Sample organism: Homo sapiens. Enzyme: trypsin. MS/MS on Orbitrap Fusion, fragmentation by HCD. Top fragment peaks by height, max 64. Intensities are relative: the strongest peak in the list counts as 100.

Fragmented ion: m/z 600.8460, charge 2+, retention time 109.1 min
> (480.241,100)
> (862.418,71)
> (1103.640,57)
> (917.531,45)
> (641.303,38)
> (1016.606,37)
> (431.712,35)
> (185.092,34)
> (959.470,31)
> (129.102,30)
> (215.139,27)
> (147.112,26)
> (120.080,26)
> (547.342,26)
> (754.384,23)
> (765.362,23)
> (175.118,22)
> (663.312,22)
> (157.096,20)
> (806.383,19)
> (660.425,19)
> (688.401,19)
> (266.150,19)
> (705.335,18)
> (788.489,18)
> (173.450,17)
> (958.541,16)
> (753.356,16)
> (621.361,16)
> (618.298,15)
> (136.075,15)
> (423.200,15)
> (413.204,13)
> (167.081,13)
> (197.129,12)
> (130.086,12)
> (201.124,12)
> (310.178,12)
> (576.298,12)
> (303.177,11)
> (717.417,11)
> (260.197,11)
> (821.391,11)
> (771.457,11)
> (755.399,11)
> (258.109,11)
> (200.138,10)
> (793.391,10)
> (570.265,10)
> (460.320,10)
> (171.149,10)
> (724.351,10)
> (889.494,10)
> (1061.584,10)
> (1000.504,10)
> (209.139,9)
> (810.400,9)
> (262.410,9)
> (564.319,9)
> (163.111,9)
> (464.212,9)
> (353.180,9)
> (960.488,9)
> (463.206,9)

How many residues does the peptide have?
It has 11 residues.

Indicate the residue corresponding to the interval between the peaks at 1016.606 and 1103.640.
A gap of 87.034 fits serine (S), residue mass 87.032.

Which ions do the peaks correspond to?
147.112 [y1 +K]; 260.197 [y2 +I]; 460.320 [y4 +SL]; 547.342 [y5 +S]; 660.425 [y6 +L]; 788.489 [y7 +Q]; 917.531 [y8 +E]; 1016.606 [y9 +V]; 1103.640 [y10 +S]; 185.092 [b2 +PS]; 413.204 [b4 +VE]; 129.102 [y1-H2O]; 130.086 [y1-NH3]; 771.457 [y7-NH3]; 167.081 [b2-H2O]; 266.150 [b3-H2O]; 724.351 [b7-NH3]; 810.400 [b8-H2O]; 157.096 [a2]

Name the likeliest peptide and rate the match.
PSVEQLSSLIK (prob. 0.99)

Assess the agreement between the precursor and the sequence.
The calculated value is m/z 600.8454, and the resulting error is +1.1 ppm.

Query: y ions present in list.
y1, y2, y4, y5, y6, y7, y8, y9 and y10.

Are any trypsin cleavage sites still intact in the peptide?
Zero.